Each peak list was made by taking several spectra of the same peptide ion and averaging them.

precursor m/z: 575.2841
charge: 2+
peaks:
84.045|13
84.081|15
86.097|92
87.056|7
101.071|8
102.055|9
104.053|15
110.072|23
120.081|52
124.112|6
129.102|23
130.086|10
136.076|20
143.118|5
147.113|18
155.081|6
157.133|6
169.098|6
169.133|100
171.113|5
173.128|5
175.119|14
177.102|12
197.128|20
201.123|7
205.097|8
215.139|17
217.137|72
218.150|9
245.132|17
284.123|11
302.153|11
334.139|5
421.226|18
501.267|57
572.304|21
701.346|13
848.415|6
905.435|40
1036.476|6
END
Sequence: LMGFEAPGEAK (0.99)
Molecular formula: C51H80N12O16S; Share of listed intensity explained: 69%; Bonds covered: 8 of 10; Residues the ladder does not order: P7-E9
Peak annotations: immonium E-H2O 84.045, immonium K-NH3 84.081, immonium L/I 86.097, immonium E 102.055, immonium M 104.053, immonium F 120.081, y1-H2O 129.102, y1-NH3 130.086, y1 147.113, int(PG) 155.081, int(AP) 169.098, int(GF-CO) 177.102, y2-NH3 201.123, int(GF) 205.097, a2 217.137, y2 218.150, b2 245.132, int(PGE) 284.123, b3 302.153, int(GFE) 334.139, y5 501.267, y6 572.304, y7 701.346, y8 848.415, y9 905.435, y10 1036.476

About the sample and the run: The sample material stems from Escherichia coli. Acquired with HCD fragmentation.